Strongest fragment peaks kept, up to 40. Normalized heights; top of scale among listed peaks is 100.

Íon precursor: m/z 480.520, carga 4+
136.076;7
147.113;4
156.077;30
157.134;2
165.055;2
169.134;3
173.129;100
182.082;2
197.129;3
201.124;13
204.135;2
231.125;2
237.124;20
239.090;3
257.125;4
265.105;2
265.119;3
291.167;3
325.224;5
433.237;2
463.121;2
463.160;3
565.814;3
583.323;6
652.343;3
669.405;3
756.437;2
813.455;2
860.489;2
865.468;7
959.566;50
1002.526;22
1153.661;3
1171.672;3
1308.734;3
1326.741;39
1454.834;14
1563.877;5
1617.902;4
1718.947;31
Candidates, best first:
* SITYKPVKHGRPGIGATH, probability 0.99
Modified residues: none
Molecular formula: C86H139N27O23
Calculated mass: 1918.0537 Da
Backbone bonds with an ion: 10 of 17
Order taken from the database: S1-I2, P6-V7, G10-R11, P12-A16
Explained peaks: 173.13 is a2 | 1326.74 is y13 | 1718.95 is y16 | 156.08 is y1 | 1002.53 is y10 | 237.12 is int. TY-CO | 1454.83 is y14 | 201.12 is b2 | 865.47 is y9 | 136.08 is Y immonium | 325.22 is int. KPV | 257.13 is y2 | 1617.90 is y15 | 169.13 is int. PV-CO | 652.34 is y7 | 565.81 is y11 2+ | 1308.73 is y13-H2O | 197.13 is int. PV | 265.12 is int. TY | 433.24 is y9 2+

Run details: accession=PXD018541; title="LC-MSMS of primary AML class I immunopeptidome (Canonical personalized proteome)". The biological source of the sample is Homo sapiens. The sample: material: leukemic blasts; clinical group: acute myeloid leukemia; extract: MHC class I peptides. Note that the peptides were measured with no protease digestion. Instrument used: Q Exactive HF.